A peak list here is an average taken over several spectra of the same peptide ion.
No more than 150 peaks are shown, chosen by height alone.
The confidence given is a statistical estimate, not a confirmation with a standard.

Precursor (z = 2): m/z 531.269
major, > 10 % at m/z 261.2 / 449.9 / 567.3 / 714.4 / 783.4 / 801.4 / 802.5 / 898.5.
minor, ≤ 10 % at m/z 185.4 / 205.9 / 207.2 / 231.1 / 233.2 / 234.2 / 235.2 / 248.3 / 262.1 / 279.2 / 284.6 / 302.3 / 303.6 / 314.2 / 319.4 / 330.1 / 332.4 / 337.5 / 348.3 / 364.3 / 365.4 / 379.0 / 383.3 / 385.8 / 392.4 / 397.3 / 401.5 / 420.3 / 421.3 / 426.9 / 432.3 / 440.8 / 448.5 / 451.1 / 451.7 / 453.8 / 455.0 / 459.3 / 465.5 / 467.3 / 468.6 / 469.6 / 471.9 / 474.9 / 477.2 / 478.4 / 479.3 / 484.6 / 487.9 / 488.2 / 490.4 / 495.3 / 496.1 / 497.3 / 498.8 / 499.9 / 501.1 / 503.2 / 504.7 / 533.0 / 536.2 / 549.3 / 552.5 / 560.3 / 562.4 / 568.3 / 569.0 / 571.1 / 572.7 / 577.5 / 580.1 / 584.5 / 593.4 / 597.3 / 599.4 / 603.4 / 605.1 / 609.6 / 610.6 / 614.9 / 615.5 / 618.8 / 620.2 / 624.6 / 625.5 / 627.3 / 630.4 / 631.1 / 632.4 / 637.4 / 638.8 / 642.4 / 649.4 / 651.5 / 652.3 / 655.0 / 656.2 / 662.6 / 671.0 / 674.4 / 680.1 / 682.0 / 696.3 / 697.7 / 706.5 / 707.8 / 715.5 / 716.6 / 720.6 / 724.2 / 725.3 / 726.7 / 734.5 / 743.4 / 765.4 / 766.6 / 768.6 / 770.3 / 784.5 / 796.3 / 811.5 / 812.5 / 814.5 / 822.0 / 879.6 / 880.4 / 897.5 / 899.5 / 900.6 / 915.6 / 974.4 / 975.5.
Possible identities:
- YPSFFTATK	near certain, 99%
Modified residues: none
Calculated mass: 1060.5229 Da
Share of listed intensity explained: 57%
Protein: Carbonic anhydrase (SPBP8B7.05c, O94255)
Taxon: Schizosaccharomyces pombe
Peaks accounted for: 420.3 -> y4, 567.3 -> y5, 714.4 -> y6, 801.4 -> y7, 898.5 -> y8, 449.9 -> y8(2+), 261.2 -> b2, 495.3 -> b4, 743.4 -> b6, 549.3 -> y5-H2O, 783.4 -> y7-H2O, 477.2 -> b4-H2O, 897.5 -> b8-H2O, 233.2 -> a2, 421.3 -> y4 iso1, 568.3 -> y5 iso1, 715.5 -> y6 iso1, 802.5 -> y7 iso1, 899.5 -> y8 iso1

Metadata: The origin of the sample is Schizosaccharomyces pombe. Fragmentation by CID. Fragment masses are of low resolution, good to about 0.5 m/z.